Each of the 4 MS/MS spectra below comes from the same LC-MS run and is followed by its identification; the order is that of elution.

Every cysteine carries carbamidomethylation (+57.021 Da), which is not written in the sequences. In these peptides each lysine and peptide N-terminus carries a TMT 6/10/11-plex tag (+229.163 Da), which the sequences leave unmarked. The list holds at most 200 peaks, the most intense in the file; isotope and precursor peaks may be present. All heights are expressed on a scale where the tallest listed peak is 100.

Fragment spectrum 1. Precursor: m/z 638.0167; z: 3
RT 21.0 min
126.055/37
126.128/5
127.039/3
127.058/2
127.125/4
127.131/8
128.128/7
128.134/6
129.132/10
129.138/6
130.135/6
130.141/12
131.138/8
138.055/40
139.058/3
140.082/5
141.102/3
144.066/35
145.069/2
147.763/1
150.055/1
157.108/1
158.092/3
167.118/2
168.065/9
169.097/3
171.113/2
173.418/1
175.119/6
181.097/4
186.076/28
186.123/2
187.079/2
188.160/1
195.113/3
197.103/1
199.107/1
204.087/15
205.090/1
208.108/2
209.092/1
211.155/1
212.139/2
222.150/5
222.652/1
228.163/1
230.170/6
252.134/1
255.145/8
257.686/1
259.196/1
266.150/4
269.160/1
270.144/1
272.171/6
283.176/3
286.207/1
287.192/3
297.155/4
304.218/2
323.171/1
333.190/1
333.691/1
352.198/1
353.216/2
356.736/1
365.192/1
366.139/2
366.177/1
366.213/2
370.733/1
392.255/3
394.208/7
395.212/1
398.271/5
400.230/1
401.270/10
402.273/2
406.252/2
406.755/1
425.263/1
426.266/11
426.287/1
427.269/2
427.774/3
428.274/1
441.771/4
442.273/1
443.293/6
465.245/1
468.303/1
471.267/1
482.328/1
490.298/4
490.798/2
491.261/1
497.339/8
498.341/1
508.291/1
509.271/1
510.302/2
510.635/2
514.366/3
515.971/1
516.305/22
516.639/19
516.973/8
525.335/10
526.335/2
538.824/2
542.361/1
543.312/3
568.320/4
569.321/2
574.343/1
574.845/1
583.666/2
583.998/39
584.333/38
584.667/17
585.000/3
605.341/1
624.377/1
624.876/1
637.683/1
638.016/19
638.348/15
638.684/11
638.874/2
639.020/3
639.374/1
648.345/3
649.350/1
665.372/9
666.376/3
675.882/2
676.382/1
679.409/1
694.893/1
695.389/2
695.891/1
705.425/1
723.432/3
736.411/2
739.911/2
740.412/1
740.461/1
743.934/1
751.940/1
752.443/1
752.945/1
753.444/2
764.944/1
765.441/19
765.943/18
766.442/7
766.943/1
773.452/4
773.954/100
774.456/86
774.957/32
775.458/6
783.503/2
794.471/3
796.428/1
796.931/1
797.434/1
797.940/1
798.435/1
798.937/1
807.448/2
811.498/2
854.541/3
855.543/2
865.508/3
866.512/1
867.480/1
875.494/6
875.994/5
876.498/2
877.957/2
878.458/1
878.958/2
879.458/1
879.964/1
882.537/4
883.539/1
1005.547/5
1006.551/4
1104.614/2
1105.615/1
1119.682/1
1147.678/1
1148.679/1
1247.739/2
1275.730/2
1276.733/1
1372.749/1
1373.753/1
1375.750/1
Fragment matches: 773.954 Y0^2; 774.456 Y0^2 M+1; 138.055 oxonium HexNAc fragment; 583.998 Y1^3; 584.333 Y1^3 M+1; 144.066 oxonium HexNAc fragment; 774.957 Y0^2 M+2; 186.076 oxonium HexNAc-H2O; 516.305 Y0^3; 516.639 Y0^3 M+1; 638.016 precursor^3; 584.667 Y1^3 M+2; 204.087 oxonium HexNAc; 638.348 precursor^3 M+1; 130.141 reporter ion; 638.684 precursor^3 M+2; 426.266 b_2-NH3; 525.335 b_3-NH3; 129.132 reporter ion; 168.065 oxonium HexNAc-2H2O; 665.372 y_6; 255.145 y_2-NH3; 131.138 reporter ion; 516.973 Y0^3 M+2; 127.131 reporter ion; 394.208 int. PPAQ; 128.128 reporter ion; 130.135 reporter ion; 128.134 reporter ion; 230.170 whole tag; 129.138 reporter ion; 175.119 y_1; 875.494 Y1^2; 272.171 y_2; 775.458 Y0^2 M+3; 443.293 b_2; 126.128 reporter ion; 875.994 Y1^2 M+1; 1005.547 y_10; 222.150 b_2^2; 127.125 reporter ion; 266.150 int. APP; 882.537 b_7; 568.320 y_5; 490.298 b_8^2; 441.771 b_7^2; 297.155 int. PAQ; 1006.551 y_10 M+1; 181.097 int. PT-H2O; 195.113 int. PP; 158.092 y_1-NH3; 585.000 Y1^3 M+3; 854.541 a_7; 169.097 int. AP; 139.058 oxonium HexNAc fragment M+1; 141.102 int. AP-CO; 639.020 precursor^3 M+3; 666.376 y_6 M+1; 287.192 b_1; 865.508 b_7-NH3; 794.471 b_6-NH3; 723.432 b_5-NH3; 514.366 a_3; 648.345 y_6-NH3; 876.498 Y1^2 M+2; 187.079 oxonium HexNAc-H2O M+1; 366.139 oxonium HexHexNAc; 526.335 b_3-NH3 M+1; 1275.730 b_11; 406.252 b_6^2; 538.824 b_9^2; 167.118 int. PP-CO; 736.411 y_7; 490.798 b_8^2 M+1; 807.448 y_8; 855.543 a_7 M+1; 145.069 oxonium HexNAc fragment M+1; 569.321 y_5 M+1; 783.503 a_6; 1104.614 y_11; 811.498 b_6; 427.269 b_2-NH3 M+1; 1247.739 a_11; 171.113 int. PT-CO; 442.273 b_7^2 M+1; 542.361 b_3; 205.090 oxonium HexNAc M+1; 574.343 b_10^2; 1105.615 y_11 M+1; 866.512 b_7-NH3 M+1; 333.190 y_6^2; 252.134 int. PTA-H2O; 1276.733 b_11 M+1; 406.755 b_6^2 M+1; 574.845 b_10^2 M+1; 395.212 int. PPAQ M+1; 222.652 b_2^2 M+1; 649.350 y_6-NH3 M+1; 270.144 int. PTA; 883.539 b_7 M+1; 199.107 int. PT; 157.108 y_1-H2O; 333.691 y_6^2 M+1; 491.261 int. PPAQP
Assignment: GRVPT[+365.1322]AAPPAQPR
Match confidence: 90%
Other contenders: none close
Share of listed intensity explained: 79%
Source protein: Alpha-1,3-mannosyl-glycoprotein 2-beta-N-acetylglucosaminyltransferase (MGAT1, P26572)
Stretches of unproven order: P4-T5

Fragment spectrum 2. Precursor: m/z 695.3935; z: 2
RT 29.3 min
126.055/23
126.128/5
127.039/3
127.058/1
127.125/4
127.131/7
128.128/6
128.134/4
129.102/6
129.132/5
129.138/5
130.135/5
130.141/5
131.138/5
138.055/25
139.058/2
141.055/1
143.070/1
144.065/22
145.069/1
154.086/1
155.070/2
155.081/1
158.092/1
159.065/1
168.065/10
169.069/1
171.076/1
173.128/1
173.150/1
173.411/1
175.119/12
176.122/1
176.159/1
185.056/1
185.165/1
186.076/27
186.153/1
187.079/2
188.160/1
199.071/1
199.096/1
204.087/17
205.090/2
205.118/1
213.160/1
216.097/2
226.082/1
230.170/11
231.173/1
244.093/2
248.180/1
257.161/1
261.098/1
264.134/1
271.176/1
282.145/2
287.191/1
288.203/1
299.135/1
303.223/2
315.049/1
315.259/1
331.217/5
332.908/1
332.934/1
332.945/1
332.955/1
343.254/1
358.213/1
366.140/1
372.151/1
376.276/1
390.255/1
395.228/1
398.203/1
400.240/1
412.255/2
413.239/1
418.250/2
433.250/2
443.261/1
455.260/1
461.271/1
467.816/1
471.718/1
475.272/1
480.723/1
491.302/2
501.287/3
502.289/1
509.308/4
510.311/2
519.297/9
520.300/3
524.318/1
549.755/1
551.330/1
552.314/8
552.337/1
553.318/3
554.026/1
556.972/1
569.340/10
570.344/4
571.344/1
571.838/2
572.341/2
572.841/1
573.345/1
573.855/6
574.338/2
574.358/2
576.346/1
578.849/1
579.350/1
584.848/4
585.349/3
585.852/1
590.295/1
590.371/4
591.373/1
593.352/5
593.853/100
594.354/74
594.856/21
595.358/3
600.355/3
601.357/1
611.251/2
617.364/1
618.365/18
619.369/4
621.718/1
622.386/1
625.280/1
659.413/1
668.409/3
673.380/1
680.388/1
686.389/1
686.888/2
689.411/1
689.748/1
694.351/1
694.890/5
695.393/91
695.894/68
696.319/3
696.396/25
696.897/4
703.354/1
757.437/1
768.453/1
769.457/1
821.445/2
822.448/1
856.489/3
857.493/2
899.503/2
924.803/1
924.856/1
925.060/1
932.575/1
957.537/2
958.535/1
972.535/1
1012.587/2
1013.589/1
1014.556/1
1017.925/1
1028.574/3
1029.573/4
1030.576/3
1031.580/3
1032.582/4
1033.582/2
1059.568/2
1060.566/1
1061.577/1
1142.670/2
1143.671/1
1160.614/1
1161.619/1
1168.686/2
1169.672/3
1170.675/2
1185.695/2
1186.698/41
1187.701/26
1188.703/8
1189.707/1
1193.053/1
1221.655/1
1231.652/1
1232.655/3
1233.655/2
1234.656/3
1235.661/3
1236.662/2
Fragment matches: 593.853 Y0^2; 695.393 precursor^2; 594.354 Y0^2 M+1; 695.894 precursor^2 M+1; 1186.698 Y0; 186.076 oxonium HexNAc-H2O; 1187.701 Y0 M+1; 138.055 oxonium HexNAc fragment; 696.396 precursor^2 M+2; 144.065 oxonium HexNAc fragment; 594.856 Y0^2 M+2; 618.365 b_4; 204.087 oxonium HexNAc; 175.119 y_1; 230.170 whole tag; 569.340 y_5; 168.065 oxonium HexNAc-2H2O; 519.297 b_3; 1188.703 Y0 M+2; 552.314 y_5-NH3; 127.131 reporter ion; 128.128 reporter ion; 131.138 reporter ion; 126.128 reporter ion; 130.135 reporter ion; 130.141 reporter ion; 129.132 reporter ion; 129.138 reporter ion; 331.217 b_1; 127.125 reporter ion; 128.134 reporter ion; 619.369 b_4 M+1; 590.371 a_4; 696.897 precursor^2 M+3; 570.344 y_5 M+1; 856.489 y_8; 600.355 b_4-H2O; 553.318 y_5-NH3 M+1; 668.409 y_6; 595.358 Y0^2 M+3; 501.287 b_3-H2O; 520.300 b_3 M+1; 187.079 oxonium HexNAc-H2O M+1; 418.250 b_2; 899.503 b_7; 303.223 a_1; 1012.587 b_8; 491.302 a_3; 205.090 oxonium HexNAc M+1; 139.058 oxonium HexNAc fragment M+1; 857.493 y_8 M+1; 282.145 int. PPS; 395.228 int. TVPP; 145.069 oxonium HexNAc fragment M+1; 769.457 y_7; 1013.589 b_8 M+1; 1189.707 Y0 M+3; 176.122 y_1 M+1; 601.357 b_4-H2O M+1; 169.069 oxonium HexNAc-2H2O M+1; 231.173 whole tag M+1; 502.289 b_3-H2O M+1; 264.134 int. PPS-H2O; 591.373 a_4 M+1; 571.344 y_5 M+2
Assignment: TSTVPPSLR and O-linked sugar of composition HexNAc1 (+203.079 Da), position not fixed by the fragments
Match confidence: 90%
Other contenders: none close

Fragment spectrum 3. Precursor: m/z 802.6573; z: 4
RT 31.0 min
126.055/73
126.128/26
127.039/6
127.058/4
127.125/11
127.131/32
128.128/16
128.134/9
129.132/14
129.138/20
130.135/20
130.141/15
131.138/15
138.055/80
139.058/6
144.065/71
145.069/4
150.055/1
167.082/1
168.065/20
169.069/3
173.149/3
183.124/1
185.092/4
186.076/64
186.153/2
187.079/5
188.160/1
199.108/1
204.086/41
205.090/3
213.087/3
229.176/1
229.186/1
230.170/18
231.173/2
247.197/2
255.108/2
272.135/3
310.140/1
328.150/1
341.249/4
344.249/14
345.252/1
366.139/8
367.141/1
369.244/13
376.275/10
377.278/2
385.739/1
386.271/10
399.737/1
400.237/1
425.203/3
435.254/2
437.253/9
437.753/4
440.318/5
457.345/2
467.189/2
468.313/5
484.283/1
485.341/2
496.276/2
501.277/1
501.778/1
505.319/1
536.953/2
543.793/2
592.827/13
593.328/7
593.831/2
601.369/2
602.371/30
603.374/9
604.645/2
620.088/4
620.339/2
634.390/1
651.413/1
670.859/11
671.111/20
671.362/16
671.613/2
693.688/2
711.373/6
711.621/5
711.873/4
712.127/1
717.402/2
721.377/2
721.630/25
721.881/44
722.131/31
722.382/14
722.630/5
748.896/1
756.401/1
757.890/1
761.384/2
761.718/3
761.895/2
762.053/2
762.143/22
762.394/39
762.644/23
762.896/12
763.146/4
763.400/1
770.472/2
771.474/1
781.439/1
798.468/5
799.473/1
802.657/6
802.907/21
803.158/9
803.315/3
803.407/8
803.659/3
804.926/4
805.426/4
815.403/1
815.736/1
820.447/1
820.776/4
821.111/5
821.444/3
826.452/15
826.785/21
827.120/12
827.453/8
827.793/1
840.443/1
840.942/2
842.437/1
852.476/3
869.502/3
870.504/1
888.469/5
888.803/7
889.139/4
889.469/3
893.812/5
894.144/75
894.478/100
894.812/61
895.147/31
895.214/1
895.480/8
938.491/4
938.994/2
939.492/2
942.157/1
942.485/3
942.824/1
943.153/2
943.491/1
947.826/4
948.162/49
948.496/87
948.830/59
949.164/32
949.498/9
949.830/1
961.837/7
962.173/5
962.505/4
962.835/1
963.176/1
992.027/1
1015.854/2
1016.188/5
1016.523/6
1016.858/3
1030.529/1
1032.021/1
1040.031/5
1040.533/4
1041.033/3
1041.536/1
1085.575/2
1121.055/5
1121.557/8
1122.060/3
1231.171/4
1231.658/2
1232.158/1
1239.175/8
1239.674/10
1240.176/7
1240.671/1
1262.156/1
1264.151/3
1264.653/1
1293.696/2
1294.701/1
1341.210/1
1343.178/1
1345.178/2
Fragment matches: 894.478 Y1^3 M+1; 138.055 oxonium HexNAc fragment; 894.144 Y1^3; 144.065 oxonium HexNAc fragment; 186.076 oxonium HexNAc-H2O; 894.812 Y1^3 M+2; 204.086 oxonium HexNAc; 127.131 reporter ion; 895.147 Y1^3 M+3; 602.371 y_3; 126.128 reporter ion; 802.907 precursor^4 M+1; 826.785 Y0^3 M+1; 168.065 oxonium HexNAc-2H2O; 671.111 Y1^4 M+1; 130.135 reporter ion; 129.138 reporter ion; 230.170 whole tag; 671.362 Y1^4 M+2; 128.128 reporter ion; 130.141 reporter ion; 826.452 Y0^3; 131.138 reporter ion; 129.132 reporter ion; 592.827 y_8^2; 827.120 Y0^3 M+2; 127.125 reporter ion; 670.859 Y1^4; 386.271 b_1; 376.275 y_1; 1239.674 Y0^2 M+1; 437.253 y_5^2; 603.374 y_3 M+1; 128.134 reporter ion; 803.158 precursor^4 M+2; 803.407 precursor^4 M+3; 827.453 Y0^3 M+3; 1239.175 Y0^2; 366.139 oxonium HexHexNAc; 593.328 y_8^2 M+1; 1240.176 Y0^2 M+2; 139.058 oxonium HexNAc fragment M+1; 802.657 precursor^4; 798.468 b_5; 187.079 oxonium HexNAc-H2O M+1; 468.313 b_2-NH3; 437.753 y_5^2 M+1; 145.069 oxonium HexNAc fragment M+1; 620.088 Y0^4; 938.491 b_15^2; 185.092 int. PS; 805.426 y_12^2 M+1; 804.926 y_12^2; 272.135 int. DR; 213.087 int. PD; 205.090 oxonium HexNAc M+1; 425.203 int. PPTE; 869.502 b_6; 169.069 oxonium HexNAc-2H2O M+1; 852.476 b_6-NH3; 536.953 y_12^3; 770.472 a_5; 457.345 a_2; 939.492 b_15^2 M+2; 938.994 b_15^2 M+1; 593.831 y_8^2 M+2; 671.613 Y1^4 M+3; 1085.575 y_7; 485.341 b_2; 231.173 whole tag M+1; 620.339 Y0^4 M+1; 1293.696 b_10; 377.278 y_1 M+1; 840.942 y_13^2 M+1; 435.254 b_6^2; 717.402 y_4; 505.319 y_2; 310.140 int. PTE-H2O; 399.737 b_5^2; 840.443 y_13^2; 1240.671 Y0^2 M+3; 781.439 b_5-NH3; 400.237 b_5^2 M+1; 328.150 int. PTE; 870.504 b_6 M+1; 771.474 a_5 M+1; 167.082 int. PS-H2O; 651.413 b_4-H2O; 1294.701 b_10 M+1; 367.141 oxonium HexHexNAc M+1; 799.473 b_5 M+1; 199.108 int. PT
Assignment: RVPSEAPPTEVPDRDPEK + O-linked sugar of composition HexNAc2Hex2 (+730.264 Da) (site open)
Match confidence: 90%
Other contenders: none close

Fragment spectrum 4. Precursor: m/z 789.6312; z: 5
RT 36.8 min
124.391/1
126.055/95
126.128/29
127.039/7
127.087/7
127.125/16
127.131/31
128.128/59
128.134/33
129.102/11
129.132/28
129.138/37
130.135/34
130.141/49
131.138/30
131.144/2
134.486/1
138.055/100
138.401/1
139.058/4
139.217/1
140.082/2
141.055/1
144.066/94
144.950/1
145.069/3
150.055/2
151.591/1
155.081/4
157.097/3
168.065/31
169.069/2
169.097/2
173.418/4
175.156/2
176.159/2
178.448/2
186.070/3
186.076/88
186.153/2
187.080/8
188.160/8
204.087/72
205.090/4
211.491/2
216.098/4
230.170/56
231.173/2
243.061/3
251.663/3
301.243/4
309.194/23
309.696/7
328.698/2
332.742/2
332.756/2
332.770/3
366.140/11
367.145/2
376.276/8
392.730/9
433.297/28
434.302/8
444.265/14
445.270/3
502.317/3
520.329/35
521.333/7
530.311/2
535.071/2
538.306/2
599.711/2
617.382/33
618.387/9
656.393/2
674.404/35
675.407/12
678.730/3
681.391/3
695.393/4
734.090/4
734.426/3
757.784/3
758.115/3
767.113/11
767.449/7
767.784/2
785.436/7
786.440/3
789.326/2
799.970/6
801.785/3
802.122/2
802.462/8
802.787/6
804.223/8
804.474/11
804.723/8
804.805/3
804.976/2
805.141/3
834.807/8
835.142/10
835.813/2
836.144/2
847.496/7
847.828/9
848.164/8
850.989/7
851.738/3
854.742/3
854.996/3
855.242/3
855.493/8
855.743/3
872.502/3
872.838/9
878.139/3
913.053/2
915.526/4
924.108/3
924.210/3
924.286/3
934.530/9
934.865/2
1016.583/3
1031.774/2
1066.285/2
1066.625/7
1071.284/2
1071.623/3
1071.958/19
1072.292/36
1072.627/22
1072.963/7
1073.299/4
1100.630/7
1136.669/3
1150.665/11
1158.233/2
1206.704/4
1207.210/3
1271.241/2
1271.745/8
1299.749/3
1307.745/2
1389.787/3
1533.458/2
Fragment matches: 138.055 oxonium HexNAc fragment; 144.066 oxonium HexNAc fragment; 186.076 oxonium HexNAc-H2O; 204.087 oxonium HexNAc; 128.128 reporter ion; 230.170 whole tag; 130.141 reporter ion; 129.138 reporter ion; 1072.292 Y0^3 M+1; 674.404 y_5; 520.329 y_3; 130.135 reporter ion; 128.134 reporter ion; 617.382 y_4; 168.065 oxonium HexNAc-2H2O; 127.131 reporter ion; 131.138 reporter ion; 126.128 reporter ion; 433.297 y_2; 129.132 reporter ion; 309.194 y_4^2; 1072.627 Y0^3 M+2; 1071.958 Y0^3; 127.125 reporter ion; 444.265 b_2; 675.407 y_5 M+1; 804.474 Y0^4 M+1; 366.140 oxonium HexHexNAc; 767.113 b_18^3; 392.730 y_6-H2O^2; 847.828 b_20^3 M+1; 618.387 y_4 M+1; 848.164 b_20^3 M+2; 855.493 Y1^4 M+2; 804.723 Y0^4 M+2; 802.462 y_6; 187.080 oxonium HexNAc-H2O M+1; 376.276 y_1; 804.223 Y0^4; 434.302 y_2 M+1; 127.087 int. GP-CO; 847.496 b_20^3; 785.436 y_6-NH3; 767.449 b_18^3 M+1; 1100.630 b_17^2; 309.696 y_4^2 M+1; 1072.963 Y0^3 M+3; 521.333 y_3 M+1; 139.058 oxonium HexNAc fragment M+1; 695.393 b_11^2; 301.243 a_1; 205.090 oxonium HexNAc M+1; 216.098 int. GGT; 1206.704 b_19^2; 734.090 b_17^3; 155.081 int. GP; 145.069 oxonium HexNAc fragment M+1; 855.242 Y1^4 M+1; 1207.210 b_19^2 M+1; 855.743 Y1^4 M+3; 854.996 Y1^4; 734.426 b_17^3 M+1; 251.663 y_3-H2O^2; 924.210 y_23^3; 786.440 y_6-NH3 M+1; 502.317 y_3-H2O; 445.270 b_2 M+1; 1016.583 b_15^2; 367.145 oxonium HexHexNAc M+1; 913.053 y_14^2; 656.393 y_5-H2O; 231.173 whole tag M+1; 767.784 b_18^3 M+2; 804.976 Y0^4 M+3; 169.097 int. PA; 328.698 y_5-H2O^2; 169.069 oxonium HexNAc-2H2O M+1; 131.144 reporter ion
Assignment: VDGGGTSAASKPKSTPAVIQGPSGK with O-linked sugar of composition HexNAc2Hex2 (+730.264 Da); the site is not settled
Match confidence: 90%
Other contenders: none close

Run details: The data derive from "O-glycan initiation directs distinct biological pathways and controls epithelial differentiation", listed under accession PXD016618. The sample comes from Homo sapiens. The study asks which biological pathways depend on each of the three main O-glycan initiating enzymes (GalNAc-T1, T2, T3) in keratinocytes. Isogenic HaCaT knockout lines were compared with wild type using transcriptomics, phosphoproteomics and differential O-glycoproteomics. These runs are high pH fractions of one TMT10plex-labelled mix of wild type and knockout clones, enriched for O-glycopeptides by Jacalin lectin. Experimental condition: run type: fraction series; strain: HaCaT; material: keratinocyte cell line; extract: Jacalin lectin enriched desialylated O-glycopeptides; method: TMT10plex, Orbitrap Fusion, HCD/ETD; mixed conditions: wild type, GALNT1 knockout, GALNT2 knockout, GALNT3 knockout (three clones each); fraction: high pH fraction 7. The digesting enzyme was trypsin.